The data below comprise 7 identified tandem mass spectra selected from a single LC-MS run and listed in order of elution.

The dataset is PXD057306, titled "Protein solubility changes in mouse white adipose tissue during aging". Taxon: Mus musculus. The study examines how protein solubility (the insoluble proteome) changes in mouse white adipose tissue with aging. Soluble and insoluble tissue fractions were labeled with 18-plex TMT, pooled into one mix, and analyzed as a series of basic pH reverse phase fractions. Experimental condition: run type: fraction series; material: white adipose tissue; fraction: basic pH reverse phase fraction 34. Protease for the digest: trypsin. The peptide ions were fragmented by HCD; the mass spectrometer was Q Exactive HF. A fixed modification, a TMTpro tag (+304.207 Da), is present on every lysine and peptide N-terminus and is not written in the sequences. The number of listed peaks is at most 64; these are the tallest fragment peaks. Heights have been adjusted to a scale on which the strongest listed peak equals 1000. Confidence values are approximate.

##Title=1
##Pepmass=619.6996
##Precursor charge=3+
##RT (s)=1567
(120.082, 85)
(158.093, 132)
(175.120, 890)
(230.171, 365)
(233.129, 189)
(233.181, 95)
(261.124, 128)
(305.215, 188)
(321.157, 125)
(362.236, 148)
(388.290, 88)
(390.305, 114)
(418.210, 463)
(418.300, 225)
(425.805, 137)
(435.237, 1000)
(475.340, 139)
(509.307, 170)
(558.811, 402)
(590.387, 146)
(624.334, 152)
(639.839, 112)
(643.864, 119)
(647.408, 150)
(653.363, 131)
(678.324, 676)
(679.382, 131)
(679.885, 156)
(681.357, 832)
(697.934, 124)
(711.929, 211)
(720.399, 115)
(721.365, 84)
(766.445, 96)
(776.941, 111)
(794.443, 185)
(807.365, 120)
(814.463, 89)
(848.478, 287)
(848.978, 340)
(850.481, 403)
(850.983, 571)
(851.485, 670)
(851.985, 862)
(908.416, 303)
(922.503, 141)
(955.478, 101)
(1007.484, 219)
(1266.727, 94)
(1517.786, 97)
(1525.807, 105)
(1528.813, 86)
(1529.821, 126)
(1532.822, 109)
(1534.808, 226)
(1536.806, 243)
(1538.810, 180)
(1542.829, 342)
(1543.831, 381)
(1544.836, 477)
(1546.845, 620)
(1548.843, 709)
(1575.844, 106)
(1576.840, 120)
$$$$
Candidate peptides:
- LKVTEGGEPYR - 99%
Calculated monoisotopic mass: 1856.0653 Da | Error: +6.3 ppm | Matched intensity: 32%
Fragment annotation:
ion	m/z
y1	175.120
y3	435.237
y6	678.324
y7	807.365
y8	908.416
y9	1007.484
y10^2+	720.399
b1	418.300
b2^2+	425.805
b3^2+	475.340
b5^2+	590.387
b7^2+	647.408
b8^2+	711.929
y1-NH3	158.093
y2-NH3	321.157
y3-NH3	418.210
a1	390.305
intact tag	305.215

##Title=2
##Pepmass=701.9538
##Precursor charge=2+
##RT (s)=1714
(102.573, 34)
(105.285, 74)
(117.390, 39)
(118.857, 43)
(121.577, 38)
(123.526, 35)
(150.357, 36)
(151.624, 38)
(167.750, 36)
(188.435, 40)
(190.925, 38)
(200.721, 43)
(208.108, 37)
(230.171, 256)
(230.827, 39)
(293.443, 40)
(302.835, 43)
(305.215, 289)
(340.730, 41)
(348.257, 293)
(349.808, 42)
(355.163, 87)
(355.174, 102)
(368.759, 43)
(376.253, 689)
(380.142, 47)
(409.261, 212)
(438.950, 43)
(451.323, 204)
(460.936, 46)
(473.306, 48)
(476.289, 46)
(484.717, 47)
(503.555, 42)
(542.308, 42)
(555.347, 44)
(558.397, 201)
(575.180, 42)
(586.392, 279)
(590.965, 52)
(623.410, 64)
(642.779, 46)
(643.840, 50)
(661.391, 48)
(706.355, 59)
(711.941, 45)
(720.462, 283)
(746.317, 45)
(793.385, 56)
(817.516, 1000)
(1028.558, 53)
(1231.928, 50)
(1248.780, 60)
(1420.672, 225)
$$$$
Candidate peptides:
- APLPPATK - 99%
Calculated monoisotopic mass: 1401.8841 Da | Error: +6.4 ppm | Matched intensity: 60%
Fragment annotation:
ion	m/z
y1	451.323
y3	623.410
y4	720.462
y5	817.516
y5^2+	409.261
b1	376.253
b2	473.306
b3	586.392
a1	348.257
a3	558.397
int(PLPPA)	476.289
intact tag	305.215

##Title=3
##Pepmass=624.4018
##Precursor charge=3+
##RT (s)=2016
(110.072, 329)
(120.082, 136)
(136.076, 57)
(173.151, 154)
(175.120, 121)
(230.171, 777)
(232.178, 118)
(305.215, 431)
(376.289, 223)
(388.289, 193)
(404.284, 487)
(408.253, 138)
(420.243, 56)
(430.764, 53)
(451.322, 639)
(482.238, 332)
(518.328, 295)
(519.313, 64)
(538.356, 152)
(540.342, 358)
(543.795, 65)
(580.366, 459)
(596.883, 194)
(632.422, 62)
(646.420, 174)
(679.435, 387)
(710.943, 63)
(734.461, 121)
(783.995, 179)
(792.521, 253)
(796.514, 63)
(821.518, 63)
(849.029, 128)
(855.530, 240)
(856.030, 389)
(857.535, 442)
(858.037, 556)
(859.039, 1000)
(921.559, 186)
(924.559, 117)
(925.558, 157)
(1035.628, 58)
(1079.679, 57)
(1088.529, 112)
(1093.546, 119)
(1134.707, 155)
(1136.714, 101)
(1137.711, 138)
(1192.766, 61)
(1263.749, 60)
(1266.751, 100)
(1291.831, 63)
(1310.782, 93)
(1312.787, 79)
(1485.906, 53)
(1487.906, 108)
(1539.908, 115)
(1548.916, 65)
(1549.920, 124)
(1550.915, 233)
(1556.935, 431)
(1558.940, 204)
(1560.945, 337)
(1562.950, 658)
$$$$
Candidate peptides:
- VNKELVEK - 99%
Calculated monoisotopic mass: 1870.1709 Da | Error: +6.7 ppm | Matched intensity: 32%
Fragment annotation:
ion	m/z
y1	451.322
y2	580.366
y3	679.435
y4	792.521
y5	921.559
y7^2+	734.461
b1	404.284
b2	518.328
b4	1079.679
b4^2+	540.342
b5	1192.766
b5^2+	596.883
b6	1291.831
b6^2+	646.420
b7^2+	710.943
a1	376.289
intact tag	305.215

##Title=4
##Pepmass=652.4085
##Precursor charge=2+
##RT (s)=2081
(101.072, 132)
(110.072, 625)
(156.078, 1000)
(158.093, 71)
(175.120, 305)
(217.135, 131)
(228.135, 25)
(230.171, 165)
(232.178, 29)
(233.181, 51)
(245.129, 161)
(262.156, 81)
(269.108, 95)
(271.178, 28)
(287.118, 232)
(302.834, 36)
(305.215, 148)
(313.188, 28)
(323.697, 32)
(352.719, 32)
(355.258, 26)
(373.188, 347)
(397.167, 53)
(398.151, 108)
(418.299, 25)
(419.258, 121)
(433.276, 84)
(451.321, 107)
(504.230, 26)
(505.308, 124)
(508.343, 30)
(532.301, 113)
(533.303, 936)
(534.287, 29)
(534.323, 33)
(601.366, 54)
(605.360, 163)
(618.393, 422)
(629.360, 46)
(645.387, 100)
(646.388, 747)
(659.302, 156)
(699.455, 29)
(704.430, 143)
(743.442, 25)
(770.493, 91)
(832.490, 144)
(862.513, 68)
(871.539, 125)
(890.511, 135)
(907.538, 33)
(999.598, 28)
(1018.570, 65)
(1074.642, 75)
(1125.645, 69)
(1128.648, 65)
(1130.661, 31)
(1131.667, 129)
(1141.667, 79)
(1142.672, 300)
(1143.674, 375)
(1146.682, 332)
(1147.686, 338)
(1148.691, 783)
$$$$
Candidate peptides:
- QTAVQLALR - 90%
Calculated monoisotopic mass: 1302.7944 Da | Error: +6.1 ppm | Matched intensity: 14%
Fragment annotation:
ion	m/z
y1	175.120
y6	699.455
y7	770.493
y8	871.539
b1	433.276
b2	534.323
b3	605.360
b4	704.430
b5	832.490
y1-NH3	158.093
y2-NH3	271.178
imm. Q	101.072
intact tag	305.215

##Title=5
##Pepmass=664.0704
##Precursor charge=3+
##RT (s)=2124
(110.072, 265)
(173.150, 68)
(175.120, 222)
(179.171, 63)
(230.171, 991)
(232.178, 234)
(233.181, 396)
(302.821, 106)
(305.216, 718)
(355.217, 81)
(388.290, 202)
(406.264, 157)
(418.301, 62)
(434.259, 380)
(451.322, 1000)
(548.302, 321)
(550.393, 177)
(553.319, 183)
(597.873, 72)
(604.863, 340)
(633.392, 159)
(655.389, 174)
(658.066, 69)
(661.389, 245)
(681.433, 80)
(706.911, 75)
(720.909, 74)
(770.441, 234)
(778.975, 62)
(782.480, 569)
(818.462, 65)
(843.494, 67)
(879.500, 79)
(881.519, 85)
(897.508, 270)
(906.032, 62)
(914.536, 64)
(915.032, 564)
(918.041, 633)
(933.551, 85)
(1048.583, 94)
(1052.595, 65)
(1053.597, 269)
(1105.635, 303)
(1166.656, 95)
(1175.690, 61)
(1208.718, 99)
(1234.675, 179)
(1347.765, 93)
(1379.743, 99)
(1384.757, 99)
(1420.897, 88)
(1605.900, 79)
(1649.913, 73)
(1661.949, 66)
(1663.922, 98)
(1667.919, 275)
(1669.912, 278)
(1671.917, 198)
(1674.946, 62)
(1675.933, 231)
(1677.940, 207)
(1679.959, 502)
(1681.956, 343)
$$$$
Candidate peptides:
- ENLKDTMVK - 99%
Calculated monoisotopic mass: 1989.1750 Da | Error: +7.2 ppm | Matched intensity: 38%
Fragment annotation:
ion	m/z
y1	451.322
y2	550.393
y3	681.433
y4	782.480
y5	897.508
y8^2+	778.975
b1	434.259
b2	548.302
b3	661.389
b5	1208.718
b5^2+	604.863
b6^2+	655.389
b7^2+	720.909
b8^2+	770.441
y5-H2O	879.500
a1	406.264
a3	633.392
precursor-H2O^3+	658.066
intact tag	305.216

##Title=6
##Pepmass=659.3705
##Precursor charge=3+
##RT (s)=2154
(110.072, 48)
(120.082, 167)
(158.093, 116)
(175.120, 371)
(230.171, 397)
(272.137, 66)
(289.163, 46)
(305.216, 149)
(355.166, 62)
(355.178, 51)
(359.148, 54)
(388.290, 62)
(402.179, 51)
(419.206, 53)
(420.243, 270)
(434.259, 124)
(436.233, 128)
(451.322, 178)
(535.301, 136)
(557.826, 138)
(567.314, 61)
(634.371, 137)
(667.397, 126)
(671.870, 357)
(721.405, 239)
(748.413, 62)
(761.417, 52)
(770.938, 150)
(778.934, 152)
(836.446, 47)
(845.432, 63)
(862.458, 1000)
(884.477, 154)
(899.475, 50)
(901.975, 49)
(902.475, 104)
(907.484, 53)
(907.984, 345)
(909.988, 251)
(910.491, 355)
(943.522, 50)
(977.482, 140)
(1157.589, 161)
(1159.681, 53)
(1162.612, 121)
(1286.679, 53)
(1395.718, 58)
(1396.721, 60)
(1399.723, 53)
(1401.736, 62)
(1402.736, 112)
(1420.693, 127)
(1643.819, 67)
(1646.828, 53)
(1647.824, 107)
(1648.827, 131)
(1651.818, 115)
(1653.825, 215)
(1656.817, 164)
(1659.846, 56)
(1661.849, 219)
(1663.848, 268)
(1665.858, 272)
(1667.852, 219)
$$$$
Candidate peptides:
- DFKDNNVVFNR - 99%
Calculated monoisotopic mass: 1975.0773 Da | Error: +6.3 ppm | Matched intensity: 42%
Fragment annotation:
ion	m/z
y1	175.120
y2	289.163
y3	436.233
y4	535.301
y5	634.371
y6	748.413
y7	862.458
y8	977.482
y10^2+	778.934
b1	420.243
b2	567.314
b4^2+	557.826
b6^2+	671.870
b7^2+	721.405
b8^2+	770.938
y1-NH3	158.093
y2-NH3	272.137
y3-NH3	419.206
y7-NH3	845.432
imm. F	120.082
intact tag	305.216

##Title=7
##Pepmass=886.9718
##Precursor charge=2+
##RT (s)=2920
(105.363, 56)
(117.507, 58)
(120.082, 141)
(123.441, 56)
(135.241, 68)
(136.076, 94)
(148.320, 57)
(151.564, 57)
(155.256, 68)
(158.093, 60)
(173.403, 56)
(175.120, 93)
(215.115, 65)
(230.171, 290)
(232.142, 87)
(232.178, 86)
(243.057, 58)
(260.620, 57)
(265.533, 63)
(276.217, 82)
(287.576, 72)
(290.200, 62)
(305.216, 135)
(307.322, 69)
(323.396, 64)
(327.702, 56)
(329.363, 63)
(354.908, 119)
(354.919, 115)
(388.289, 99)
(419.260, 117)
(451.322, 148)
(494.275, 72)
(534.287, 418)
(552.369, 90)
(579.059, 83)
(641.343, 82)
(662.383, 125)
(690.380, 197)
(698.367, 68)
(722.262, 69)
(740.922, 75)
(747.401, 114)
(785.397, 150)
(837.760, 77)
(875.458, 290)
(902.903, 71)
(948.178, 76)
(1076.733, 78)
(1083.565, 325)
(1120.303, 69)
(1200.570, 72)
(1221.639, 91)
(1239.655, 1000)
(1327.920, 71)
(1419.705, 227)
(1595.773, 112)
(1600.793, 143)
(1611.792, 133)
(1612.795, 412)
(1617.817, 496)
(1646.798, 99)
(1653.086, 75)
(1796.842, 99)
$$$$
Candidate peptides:
- NDGVGQISGFYVGR - 99%
Calculated monoisotopic mass: 1771.9178 Da | Error: +6.3 ppm | Matched intensity: 45%
Fragment annotation:
ion	m/z
y1	175.120
y2	232.142
y4	494.275
y5	641.343
y6	698.367
y7	785.397
y10	1083.565
y12	1239.655
b1	419.260
b2	534.287
b4	690.380
b5	747.401
b6	875.458
y1-NH3	158.093
y2-NH3	215.115
y12-H2O	1221.639
a4	662.383
imm. F	120.082
imm. Y	136.076
intact tag	305.216